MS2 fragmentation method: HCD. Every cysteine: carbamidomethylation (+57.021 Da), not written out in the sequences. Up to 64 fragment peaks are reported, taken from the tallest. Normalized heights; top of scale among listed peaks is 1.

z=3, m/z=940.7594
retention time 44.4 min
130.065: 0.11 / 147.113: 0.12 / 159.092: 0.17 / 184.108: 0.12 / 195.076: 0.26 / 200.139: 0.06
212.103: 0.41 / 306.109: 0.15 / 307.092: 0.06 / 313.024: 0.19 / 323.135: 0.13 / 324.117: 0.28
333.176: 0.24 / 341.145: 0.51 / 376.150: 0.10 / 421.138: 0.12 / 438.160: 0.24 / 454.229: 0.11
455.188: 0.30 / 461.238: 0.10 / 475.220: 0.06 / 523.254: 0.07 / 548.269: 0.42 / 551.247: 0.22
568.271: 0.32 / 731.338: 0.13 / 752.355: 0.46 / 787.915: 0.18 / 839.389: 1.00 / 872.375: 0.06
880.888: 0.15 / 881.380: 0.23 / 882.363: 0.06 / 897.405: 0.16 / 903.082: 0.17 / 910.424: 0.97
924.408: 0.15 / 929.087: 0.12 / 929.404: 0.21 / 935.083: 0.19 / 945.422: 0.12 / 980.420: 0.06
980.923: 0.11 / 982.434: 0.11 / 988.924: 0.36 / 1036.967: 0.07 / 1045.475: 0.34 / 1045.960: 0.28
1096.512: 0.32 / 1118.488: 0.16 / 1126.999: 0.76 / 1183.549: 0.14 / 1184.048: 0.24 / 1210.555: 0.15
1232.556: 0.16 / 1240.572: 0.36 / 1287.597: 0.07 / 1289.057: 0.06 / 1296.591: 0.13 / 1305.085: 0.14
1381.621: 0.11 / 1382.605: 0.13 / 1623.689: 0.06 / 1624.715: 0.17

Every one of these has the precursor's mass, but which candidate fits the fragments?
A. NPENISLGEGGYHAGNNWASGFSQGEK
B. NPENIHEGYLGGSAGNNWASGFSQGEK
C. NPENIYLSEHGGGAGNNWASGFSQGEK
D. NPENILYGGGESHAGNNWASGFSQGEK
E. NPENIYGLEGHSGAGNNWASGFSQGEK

NPENIYLSEHGGGAGNNWASGFSQGEK, listed as C.

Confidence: confident
Marked peaks: y1 147.113, W immonium 159.092, a2 184.108, b2-NH3 195.076, b2 212.103, b3-H2O 323.135, b3-NH3 324.117, y3 333.176, b3 341.145, b4-NH3 438.160, internal PENI 454.229, b4 455.188, y4 461.238, y5 548.269, b5-NH3 551.247, b5 568.271, b6 731.338, y7 752.355, y8 839.389, y18-NH3²⁺ 872.375, y18²⁺ 880.888, y9 910.424, p-NH3³⁺ 935.083, y19²⁺ 945.422, y20-NH3²⁺ 980.420, y20-NH3²⁺ iso1 980.923, b19-H2O²⁺ 982.434, y20²⁺ 988.924, y21-NH3²⁺ 1036.967, y21²⁺ 1045.475, y10 1096.512, y22-NH3²⁺ 1118.488, y22²⁺ 1126.999, y23²⁺ 1183.549, y23²⁺ iso1 1184.048, y11 1210.555, y24²⁺ 1240.572, y25-NH3²⁺ 1296.591, y25²⁺ 1305.085, y13 1381.621, y17 1623.689